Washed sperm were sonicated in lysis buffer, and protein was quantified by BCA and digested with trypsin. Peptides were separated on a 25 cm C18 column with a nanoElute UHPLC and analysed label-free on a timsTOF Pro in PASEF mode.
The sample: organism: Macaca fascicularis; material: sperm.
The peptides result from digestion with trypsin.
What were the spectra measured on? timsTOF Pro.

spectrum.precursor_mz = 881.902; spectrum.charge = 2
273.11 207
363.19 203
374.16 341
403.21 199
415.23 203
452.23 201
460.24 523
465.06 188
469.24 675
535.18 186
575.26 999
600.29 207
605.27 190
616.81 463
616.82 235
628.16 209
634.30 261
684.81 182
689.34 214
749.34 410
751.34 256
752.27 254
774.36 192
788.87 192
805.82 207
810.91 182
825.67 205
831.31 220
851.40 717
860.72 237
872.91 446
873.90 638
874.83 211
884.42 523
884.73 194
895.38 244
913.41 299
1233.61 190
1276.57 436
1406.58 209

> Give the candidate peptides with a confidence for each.
SQGTIFDYYIDPDTK (confidence 99%)

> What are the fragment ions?
575.26 (y5), 851.40 (y7), 469.24 (b5-H2O), 460.24 (y4), 872.91 (p-H2O++), 1276.57 (y10), 749.34 (b7), 374.16 (b4), 634.30 (b6), 895.38 (b8-NH3), 363.19 (y3), 774.36 (y13++)

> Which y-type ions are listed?
y3, y4, y5, y7, y10 and y13.

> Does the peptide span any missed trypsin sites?
No missed sites.

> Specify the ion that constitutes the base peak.
The ion at m/z 575.26 is y5, corresponding to the last 5 residues (DPDTK), charge 1+.